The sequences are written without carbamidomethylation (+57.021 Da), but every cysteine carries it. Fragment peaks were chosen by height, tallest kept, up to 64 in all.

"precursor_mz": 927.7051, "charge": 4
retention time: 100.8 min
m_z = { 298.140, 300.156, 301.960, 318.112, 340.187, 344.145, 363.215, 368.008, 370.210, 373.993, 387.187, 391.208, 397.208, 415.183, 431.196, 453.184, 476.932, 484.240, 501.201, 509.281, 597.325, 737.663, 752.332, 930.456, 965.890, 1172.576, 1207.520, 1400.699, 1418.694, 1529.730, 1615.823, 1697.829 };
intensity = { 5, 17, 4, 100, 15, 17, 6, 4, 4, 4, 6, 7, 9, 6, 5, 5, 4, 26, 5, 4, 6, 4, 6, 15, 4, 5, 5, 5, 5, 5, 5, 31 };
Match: AMDLDALNNSHPIEVPVGHPAEIDEIFDAISYSK
Confidence in the match: probable
Calculated monoisotopic mass: 3706.7825 Da | Share of listed intensity explained: 82% | Backbone bonds with an ion: 10 of 33 | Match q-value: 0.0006
Assigned peaks:
- 318.112: b3
- 1697.829: y15
- 484.240: y4
- 344.145: int(DLD)
- 300.156: int(LDA)
- 340.187: int(PIE)
- 930.456: y8
- 397.208: y3
- 391.208: int(PVGH)
- 597.325: y5
- 415.183: int(DLDA)
- 387.187: int(DAIS)
- 298.140: int(PAE)
- 453.184: int(NNSH)
- 1400.699: y12
- 1529.730: y13
- 1172.576: y10
- 431.196: b4

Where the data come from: Digest: trypsin. Source instrument: Q Exactive.